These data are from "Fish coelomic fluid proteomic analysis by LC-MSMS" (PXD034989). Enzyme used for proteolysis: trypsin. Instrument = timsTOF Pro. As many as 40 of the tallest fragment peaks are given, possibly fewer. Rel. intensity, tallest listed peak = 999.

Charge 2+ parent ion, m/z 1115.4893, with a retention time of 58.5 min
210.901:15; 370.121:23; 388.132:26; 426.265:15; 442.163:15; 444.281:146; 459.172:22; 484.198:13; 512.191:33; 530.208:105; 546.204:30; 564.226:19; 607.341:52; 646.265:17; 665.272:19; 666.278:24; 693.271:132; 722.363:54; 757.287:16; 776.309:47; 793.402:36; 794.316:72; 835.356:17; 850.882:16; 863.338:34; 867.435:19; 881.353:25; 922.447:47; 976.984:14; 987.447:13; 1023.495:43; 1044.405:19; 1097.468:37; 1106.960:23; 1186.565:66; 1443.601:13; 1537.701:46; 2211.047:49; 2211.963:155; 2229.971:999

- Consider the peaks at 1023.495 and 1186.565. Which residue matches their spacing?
  Gap of 163.070 observed, consistent with residue mass 163.063 for tyrosine (Y).

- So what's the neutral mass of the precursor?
  Applying (m/z − 1.00728) × 2 yields 2228.964 Da.

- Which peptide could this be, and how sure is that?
  EEEAAYTSYYTEADYPVTK
How sure: secure

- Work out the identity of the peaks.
  444.281,y4
607.341,y5
722.363,y6
793.402,y7
922.447,y8
1023.495,y9
1186.565,y10
1537.701,y13
850.882,y14^2+
388.132,b3
459.172,b4
530.208,b5
693.271,b6
794.316,b7
881.353,b8
1044.405,b9
426.265,y4-H2O
370.121,b3-H2O
512.191,b5-H2O
776.309,b7-H2O
863.338,b8-H2O
665.272,a6
1106.960,p-NH3^2+
2229.971,p